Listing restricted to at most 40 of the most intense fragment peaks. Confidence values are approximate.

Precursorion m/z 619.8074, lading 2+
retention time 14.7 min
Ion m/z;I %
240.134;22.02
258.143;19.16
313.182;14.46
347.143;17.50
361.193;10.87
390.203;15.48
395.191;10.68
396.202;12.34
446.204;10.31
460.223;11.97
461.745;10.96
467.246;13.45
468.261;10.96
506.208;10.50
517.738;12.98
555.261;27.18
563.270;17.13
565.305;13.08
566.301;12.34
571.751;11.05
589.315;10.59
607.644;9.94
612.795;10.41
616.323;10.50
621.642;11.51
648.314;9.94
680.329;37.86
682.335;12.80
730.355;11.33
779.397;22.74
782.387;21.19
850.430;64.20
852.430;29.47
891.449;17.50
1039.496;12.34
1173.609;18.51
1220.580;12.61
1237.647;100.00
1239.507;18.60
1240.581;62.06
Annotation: y3+ +TM(ox)K (395.191), y5+ +GL (565.305), y6+ +D (680.329), y7+ +V (779.397), y7++ (390.203), y8+ +A (850.430), y11++ +SGM (563.270), b3+ +ISG (258.143), b5+ +MA (460.223), b3-H2O+ (240.134)
Peptide: ISGMAVDGLTM(ox)K
ID confidence: very high
Modifications: oxidation on M11 | Formula: C51H91N13O18S2 | Theoretical neutral mass: 1237.6046 Da | Precursor error: -3.5 ppm | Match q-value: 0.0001 | Protein: AsmA-like C-terminal domain-containing protein (Amuc_1639, B2UM15) | Position in protein: 103-114 | Species: Akkermansia muciniphila | Observed mass: 1237.600 Da

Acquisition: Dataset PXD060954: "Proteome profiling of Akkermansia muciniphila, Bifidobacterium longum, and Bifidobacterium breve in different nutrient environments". Sample organism: Akkermansia muciniphila ATCC BAA-835. Recorded for this sample: strain: ATCC BAA-835; treatment: monoculture; medium: BHI base medium; material: cell pellet; time: 24 h. Protease for the digest: trypsin. MS instrument: timsTOF Pro.